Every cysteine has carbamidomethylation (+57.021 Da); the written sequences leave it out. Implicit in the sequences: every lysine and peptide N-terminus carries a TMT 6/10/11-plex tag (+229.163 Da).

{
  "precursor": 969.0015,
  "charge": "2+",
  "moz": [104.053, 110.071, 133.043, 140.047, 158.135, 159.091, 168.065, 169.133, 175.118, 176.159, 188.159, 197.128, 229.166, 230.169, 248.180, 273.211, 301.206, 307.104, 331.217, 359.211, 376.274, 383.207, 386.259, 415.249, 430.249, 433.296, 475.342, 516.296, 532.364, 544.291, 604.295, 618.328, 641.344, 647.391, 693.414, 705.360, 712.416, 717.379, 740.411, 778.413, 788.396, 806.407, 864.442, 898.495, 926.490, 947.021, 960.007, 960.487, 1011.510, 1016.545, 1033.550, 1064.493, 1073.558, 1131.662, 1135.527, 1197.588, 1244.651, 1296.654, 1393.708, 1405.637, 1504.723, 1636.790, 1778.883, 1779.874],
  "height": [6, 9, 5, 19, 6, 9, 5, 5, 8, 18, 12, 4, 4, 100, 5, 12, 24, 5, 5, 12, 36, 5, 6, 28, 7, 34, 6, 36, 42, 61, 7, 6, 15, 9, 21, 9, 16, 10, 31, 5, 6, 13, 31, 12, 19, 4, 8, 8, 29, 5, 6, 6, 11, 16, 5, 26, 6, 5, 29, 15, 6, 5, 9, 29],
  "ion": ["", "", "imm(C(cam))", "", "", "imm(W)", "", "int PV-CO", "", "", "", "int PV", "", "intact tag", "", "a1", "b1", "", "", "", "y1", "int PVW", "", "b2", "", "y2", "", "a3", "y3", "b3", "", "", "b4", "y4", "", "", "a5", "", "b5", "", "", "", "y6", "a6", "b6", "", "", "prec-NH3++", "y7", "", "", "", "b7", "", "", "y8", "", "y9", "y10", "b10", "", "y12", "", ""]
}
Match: ANEPVWFGCDVGK [99%]
Modified residues: only the fixed ones
Share of listed intensity explained: 68%
Species: Nematostella vectensis
Precursor neutral mass: 1935.988 Da
Residues whose order the peaks leave open: G8-C9

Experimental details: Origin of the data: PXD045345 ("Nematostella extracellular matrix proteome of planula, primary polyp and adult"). In terms of species, the sample is from Nematostella vectensis. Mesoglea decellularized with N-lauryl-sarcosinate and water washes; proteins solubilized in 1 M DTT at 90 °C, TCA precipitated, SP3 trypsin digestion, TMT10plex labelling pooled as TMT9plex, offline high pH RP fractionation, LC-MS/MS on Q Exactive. Experimental condition: material: decellularized mesoglea (extracellular matrix). Digestion: trypsin. The instrument was Q Exactive.